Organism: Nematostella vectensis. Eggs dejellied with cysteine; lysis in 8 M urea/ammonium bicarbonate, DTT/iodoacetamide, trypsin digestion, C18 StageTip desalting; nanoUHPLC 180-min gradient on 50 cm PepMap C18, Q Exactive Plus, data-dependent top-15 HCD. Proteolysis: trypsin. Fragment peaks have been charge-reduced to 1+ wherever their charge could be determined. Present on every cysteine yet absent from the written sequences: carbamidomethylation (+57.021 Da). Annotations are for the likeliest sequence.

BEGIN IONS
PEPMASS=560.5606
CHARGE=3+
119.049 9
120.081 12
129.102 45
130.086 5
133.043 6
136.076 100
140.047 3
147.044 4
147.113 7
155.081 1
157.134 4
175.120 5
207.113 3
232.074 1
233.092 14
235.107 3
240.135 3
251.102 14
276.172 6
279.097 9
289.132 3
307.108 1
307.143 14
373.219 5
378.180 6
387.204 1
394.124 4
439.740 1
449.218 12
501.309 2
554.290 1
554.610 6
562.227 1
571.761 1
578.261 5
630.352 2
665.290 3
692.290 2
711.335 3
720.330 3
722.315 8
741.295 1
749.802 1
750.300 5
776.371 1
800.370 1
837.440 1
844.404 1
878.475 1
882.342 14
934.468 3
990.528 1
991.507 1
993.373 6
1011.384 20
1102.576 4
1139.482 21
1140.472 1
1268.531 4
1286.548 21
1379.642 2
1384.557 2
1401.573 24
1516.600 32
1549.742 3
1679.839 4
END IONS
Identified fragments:
y1 +K 147.113
y2 +C 307.143
y3 +A 378.180
y4 +A 449.218
y5 +E 578.261
y6 +S 665.290
y7 +G 722.315
y8 +C 882.342
y9 +E 1011.384
y10 +K 1139.482
y11 +F 1286.548
y12 +D 1401.573
y13 +D 1516.600
b2 +YD 279.097
b3 +D 394.124
y1-H2O 129.102
y1-NH3 130.086
y2-H2O 289.132
y9-H2O 993.373
y11-H2O 1268.531
y12-NH3 1384.557
y12-H2O++ 692.290
y13-H2O++ 749.802
a2 251.102
int(AC) 232.074
int(FK) 276.172
imm(F) 120.081
imm(C(cam)) 133.043
imm(Y) 136.076
Ranked matches:
1. YDDFKECGSEAACK | confident, 99%
Molecular formula: C69H102N18O27S2 | Explained intensity: 79% | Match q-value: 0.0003 | Source protein: Obg-like ATPase 1 (NEMVEDRAFT_v1g164749, A7S018) | Residues: 342-355 | Observed mass: 1678.660 Da